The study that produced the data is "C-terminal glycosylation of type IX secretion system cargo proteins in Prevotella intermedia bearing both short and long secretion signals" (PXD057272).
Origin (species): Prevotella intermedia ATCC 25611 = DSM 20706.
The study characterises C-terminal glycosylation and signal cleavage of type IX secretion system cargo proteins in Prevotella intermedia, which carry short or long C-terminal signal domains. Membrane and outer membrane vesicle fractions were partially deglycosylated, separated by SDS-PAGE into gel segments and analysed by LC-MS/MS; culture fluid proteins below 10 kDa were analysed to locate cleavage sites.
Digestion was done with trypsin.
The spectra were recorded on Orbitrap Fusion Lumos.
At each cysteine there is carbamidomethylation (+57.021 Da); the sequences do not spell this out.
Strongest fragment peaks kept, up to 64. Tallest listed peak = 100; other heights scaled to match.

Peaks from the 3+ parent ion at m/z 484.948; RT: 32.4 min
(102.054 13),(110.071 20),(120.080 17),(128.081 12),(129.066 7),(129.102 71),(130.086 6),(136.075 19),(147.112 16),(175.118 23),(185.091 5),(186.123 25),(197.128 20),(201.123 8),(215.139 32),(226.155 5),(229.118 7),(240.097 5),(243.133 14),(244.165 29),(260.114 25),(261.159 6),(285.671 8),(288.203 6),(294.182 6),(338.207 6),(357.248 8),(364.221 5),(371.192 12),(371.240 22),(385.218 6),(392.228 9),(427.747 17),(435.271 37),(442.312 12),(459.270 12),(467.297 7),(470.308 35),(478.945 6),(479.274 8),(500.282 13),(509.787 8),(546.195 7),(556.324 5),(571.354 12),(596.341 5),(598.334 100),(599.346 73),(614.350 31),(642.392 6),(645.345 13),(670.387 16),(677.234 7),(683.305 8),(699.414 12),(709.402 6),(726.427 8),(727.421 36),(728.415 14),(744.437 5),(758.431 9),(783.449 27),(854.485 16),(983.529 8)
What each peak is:
| m/z | ion |
|---|---|
| 175.118 | y1 |
| 288.203 | y2 |
| 435.271 | y3 |
| 598.334 | y4 |
| 726.427 | y5 |
| 783.449 | y6 |
| 392.228 | y6++ |
| 854.485 | y7 |
| 427.747 | y7++ |
| 983.529 | y8 |
| 371.240 | b3 |
| 186.123 | b3++ |
| 470.308 | b4 |
| 599.346 | b5 |
| 670.387 | b6 |
| 509.787 | b9++ |
| 709.402 | b7-H2O |
| 442.312 | a4 |
| 571.354 | a5 |
| 642.392 | a6 |
| 478.945 | prec-H2O+++ |
| 479.274 | prec-NH3+++ |
| 129.066 | int. AG |
| 197.128 | int. TL-H2O |
| 201.123 | int. VE-CO |
| 215.139 | int. TL |
| 229.118 | int. VE |
| 261.159 | int. FL |
| 102.054 | imm. E |
| 120.080 | imm. F |
| 136.075 | imm. Y |
Top candidate: RTLVEAGKYFLR (very high, 99%)
Modifications: none
Formula: C67H109N19O17
Calculated monoisotopic mass: 1451.8249 Da
Intensity explained: 58%
Bonds covered: 9 of 11
Measured neutral mass: 1451.822 Da